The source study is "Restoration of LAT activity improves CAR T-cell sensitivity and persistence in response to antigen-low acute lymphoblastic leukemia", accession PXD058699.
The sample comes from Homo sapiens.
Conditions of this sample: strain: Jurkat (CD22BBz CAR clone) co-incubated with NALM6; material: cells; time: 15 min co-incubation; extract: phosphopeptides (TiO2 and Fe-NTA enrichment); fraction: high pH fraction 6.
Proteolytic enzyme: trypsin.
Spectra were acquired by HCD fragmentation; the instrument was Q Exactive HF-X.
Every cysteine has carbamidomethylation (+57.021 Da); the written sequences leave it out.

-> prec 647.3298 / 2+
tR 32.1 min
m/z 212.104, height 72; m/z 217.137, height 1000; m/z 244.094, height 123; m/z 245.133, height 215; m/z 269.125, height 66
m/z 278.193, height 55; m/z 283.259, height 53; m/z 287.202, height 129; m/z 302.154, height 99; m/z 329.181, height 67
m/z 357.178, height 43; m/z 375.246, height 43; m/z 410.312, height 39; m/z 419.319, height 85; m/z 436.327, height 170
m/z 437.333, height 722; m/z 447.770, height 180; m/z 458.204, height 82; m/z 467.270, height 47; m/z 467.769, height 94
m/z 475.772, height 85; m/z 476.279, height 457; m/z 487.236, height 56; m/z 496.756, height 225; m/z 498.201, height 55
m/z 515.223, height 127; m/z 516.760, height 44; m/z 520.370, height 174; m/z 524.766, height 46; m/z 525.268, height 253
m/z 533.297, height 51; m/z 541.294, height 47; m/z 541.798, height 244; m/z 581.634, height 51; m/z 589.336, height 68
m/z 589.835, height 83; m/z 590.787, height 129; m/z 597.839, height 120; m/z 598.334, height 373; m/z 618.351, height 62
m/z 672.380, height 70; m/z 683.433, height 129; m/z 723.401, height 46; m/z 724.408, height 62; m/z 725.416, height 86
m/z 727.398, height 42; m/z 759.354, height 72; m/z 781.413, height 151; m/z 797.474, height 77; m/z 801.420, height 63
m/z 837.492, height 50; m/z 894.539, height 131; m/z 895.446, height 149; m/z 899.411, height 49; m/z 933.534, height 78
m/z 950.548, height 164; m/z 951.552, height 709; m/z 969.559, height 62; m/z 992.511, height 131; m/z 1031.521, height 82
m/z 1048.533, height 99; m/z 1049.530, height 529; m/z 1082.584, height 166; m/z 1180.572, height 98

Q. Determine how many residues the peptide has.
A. Residues: 11.

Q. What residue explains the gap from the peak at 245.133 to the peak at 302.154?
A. The two peaks differ by 57.021; this matches glycine (G), residue mass 57.021.

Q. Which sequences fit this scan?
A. IMGPNYT[Phospho]PGK[Label:2H(4)]K[Label:2H(4)], almost certain, 99%

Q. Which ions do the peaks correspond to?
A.
212.104  internal PN
217.137  a2
245.133  b2
269.125  internal GPN
283.259  y2
287.202  internal PGK[Label:2H(4)]
302.154  b3
437.333  y4
447.770  y8-H3PO4(2+)
476.279  y9-H3PO4(2+)
496.756  y8(2+)
516.760  y9-NH3(2+)
520.370  y5-H3PO4
525.268  y9(2+)
541.798  y10-H3PO4(2+)
590.787  y10(2+)
618.351  y5
683.433  y6-H3PO4
759.354  b7-H3PO4
781.413  y6
797.474  y7-H3PO4
894.539  y8-H3PO4
895.446  y7
951.552  y9-H3PO4
992.511  y8
1031.521  y9-H2O
1049.530  y9
1082.584  y10-H3PO4
1180.572  y10